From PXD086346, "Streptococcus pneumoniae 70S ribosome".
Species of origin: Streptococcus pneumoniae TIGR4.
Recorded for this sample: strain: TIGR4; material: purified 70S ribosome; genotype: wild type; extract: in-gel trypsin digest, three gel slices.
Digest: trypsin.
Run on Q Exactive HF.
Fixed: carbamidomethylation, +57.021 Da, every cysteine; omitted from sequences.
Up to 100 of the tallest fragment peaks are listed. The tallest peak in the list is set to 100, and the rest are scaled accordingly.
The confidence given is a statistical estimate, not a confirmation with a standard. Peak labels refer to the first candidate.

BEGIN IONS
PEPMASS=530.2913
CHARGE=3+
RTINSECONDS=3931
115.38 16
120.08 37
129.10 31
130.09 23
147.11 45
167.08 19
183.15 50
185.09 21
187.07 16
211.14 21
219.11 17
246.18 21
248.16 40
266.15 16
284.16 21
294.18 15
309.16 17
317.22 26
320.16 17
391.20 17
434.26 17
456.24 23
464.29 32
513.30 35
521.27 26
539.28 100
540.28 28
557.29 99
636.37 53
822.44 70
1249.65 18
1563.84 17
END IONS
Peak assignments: {"y1": 147.11, "y2": 246.18, "y3": 317.22, "y4": 464.29, "y6": 636.37, "y8": 822.44, "b5": 456.24, "b6": 557.29, "y1-H2O": 129.10, "y1-NH3": 130.09, "b3-H2O": 294.18, "b6-H2O": 539.28, "internal-PI-CO": 183.15, "internal-GE": 187.07, "internal-PI": 211.14, "internal-AF": 219.11, "internal-TAF": 320.16, "internal-TAFA": 391.20, "F immonium": 120.08}
Match: TPISGTPIGETAFAVK, probability 0.98
Mods: none
Molecular formula: C72H117N17O23
Explained intensity: 71%
Species: Streptococcus pneumoniae
Order not shown by the fragments: T1-G5, P7-I8, G9-E10, T11-A12